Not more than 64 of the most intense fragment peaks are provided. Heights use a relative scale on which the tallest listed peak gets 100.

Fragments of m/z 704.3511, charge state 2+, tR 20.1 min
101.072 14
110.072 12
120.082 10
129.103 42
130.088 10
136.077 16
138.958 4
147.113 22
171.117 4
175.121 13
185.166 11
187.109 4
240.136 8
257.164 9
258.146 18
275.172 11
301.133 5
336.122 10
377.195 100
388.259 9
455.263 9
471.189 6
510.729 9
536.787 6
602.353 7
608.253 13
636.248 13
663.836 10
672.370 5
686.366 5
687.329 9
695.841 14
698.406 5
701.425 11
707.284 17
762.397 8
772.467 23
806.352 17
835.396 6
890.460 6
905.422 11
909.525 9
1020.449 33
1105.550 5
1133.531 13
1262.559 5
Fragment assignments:
101.072: imm(Q)
110.072: imm(H)
129.103: y1-H2O+
130.088: y1-NH3+
136.077: imm(Y)
147.113: y1+
257.164: y2-H2O+
258.146: y2-NH3+
275.172: y2+
301.133: int YH
336.122: b3+
388.259: y3+
455.263: y8++
510.729: b9++
602.353: y5+
608.253: a5+
636.248: b5+
695.841: precursor-NH3++
701.425: y6+
707.284: b6+
772.467: y7+
806.352: b7+
905.422: b8+
909.525: y8+
1020.449: b9+
1133.531: b10+
Proposed peptide: YGDYHAVVDIQK
Reliability: 0.99
Formula: C64H94N16O20 | Monoisotopic mass: 1406.6830 Da | Mass error: +3.3 ppm | Share of listed intensity explained: 62% | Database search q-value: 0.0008 | Source protein: DUF4160 domain-containing protein (GFC01_06260, A0A6N7IPE3) | Protein positions: 28-39 | Termini: one end was not made by the enzyme

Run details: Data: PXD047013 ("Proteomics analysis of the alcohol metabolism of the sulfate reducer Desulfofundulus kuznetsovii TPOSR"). Sample: Desulfofundulus sp. TPOSR. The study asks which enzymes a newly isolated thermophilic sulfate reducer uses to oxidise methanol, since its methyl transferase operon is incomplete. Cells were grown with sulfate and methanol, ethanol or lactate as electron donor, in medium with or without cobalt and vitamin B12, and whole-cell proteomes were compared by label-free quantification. Experimental condition: strain: TPOSR (DSM 110707); genome: GCF_011393055.1; material: cells; treatment: methanol (20 mM) as electron donor; time: mid-exponential phase. For digestion, trypsin was used. The peptide ions were fragmented by HCD; the mass spectrometer was Orbitrap Exploris 480.